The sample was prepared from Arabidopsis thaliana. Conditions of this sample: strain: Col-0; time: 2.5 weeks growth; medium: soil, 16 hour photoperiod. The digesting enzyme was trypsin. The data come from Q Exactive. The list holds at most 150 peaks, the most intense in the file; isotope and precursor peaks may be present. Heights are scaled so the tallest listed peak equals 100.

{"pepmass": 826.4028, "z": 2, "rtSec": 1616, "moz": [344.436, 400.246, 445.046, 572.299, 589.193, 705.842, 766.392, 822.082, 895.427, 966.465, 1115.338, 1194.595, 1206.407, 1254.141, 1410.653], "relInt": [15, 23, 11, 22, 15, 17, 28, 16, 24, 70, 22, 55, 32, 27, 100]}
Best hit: AAVTDDIAEGHGDVGPK 90%
Formula: C69H110N20O27
Monoisotopic mass: 1650.7849 Da
Backbone bonds with an ion: 6 of 16
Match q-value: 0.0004
Observed mass: 1650.791 Da
Ions assigned: y6 572.299, y8 766.392, y9 895.427, y10 966.465, y12 1194.595, y14 1410.653, y14++ 705.842